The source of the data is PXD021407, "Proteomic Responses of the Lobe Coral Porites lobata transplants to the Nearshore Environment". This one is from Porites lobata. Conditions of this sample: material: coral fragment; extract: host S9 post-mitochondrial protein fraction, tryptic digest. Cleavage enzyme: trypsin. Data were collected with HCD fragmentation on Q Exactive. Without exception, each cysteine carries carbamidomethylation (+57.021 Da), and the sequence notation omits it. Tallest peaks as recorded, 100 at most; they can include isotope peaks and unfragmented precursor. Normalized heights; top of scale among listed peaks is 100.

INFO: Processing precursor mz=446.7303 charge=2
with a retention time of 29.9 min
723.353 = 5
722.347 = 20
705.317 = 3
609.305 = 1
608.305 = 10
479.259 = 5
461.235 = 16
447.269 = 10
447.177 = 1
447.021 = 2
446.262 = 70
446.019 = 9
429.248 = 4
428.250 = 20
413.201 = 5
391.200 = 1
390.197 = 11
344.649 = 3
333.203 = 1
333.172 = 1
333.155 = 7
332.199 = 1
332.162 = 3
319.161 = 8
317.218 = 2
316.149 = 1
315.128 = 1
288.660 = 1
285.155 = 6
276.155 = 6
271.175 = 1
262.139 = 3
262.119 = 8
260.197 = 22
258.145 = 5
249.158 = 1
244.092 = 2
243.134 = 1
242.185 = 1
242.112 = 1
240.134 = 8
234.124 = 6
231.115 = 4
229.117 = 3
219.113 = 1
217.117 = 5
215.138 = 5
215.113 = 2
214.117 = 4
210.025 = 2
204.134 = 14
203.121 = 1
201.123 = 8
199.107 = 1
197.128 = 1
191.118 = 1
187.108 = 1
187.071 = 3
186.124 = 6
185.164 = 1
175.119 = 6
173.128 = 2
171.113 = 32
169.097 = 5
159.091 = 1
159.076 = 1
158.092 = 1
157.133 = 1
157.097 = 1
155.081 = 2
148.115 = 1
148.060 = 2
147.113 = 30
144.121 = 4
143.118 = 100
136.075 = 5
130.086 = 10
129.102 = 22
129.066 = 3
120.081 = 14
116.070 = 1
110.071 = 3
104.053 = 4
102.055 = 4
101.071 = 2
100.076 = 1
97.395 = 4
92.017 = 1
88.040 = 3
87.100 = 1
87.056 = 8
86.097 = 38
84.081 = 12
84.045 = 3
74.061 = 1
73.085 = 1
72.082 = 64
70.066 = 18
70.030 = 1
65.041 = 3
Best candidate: AVNFAAGDK
Confidence: 99%
Modifications: none | Elemental formula: C39H61N11O13 | Explained intensity: 55% | Cleavages seen: 7 of 8 | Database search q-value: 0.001 | Protein match: propionyl-CoA carboxylase (PLOB_00015632, A0ABN8R784) | Residues: 696-704 | Species: Porites lobata | Residues the ladder does not order: A1-V2
Identified fragments:
  147.113 y1
  262.139 y2
  319.161 y3
  390.197 y4
  461.235 y5
  608.305 y6
  722.347 y7
  171.113 b2
  285.155 b3
  129.102 y1-H2O
  130.086 y1-NH3
  705.317 y7-NH3
  143.118 a2
  101.071 int. AG-CO
  129.066 int. AG
  186.124 int. VN-CO
  191.118 int. FA-CO
  214.117 int. VN
  219.113 int. FA
  234.124 int. NF-CO
  244.092 int. AGD
  262.119 int. NF
  315.128 int. AAGD
  333.155 int. NFA
  72.082 imm. V
  84.081 imm. K-NH3
  87.056 imm. N
  88.040 imm. D
  120.081 imm. F
  73.085 imm. V M+1
  144.121 a2 M+1
  148.115 y1 M+1
  391.200 y4 M+1
  609.305 y6 M+1
  723.353 y7 M+1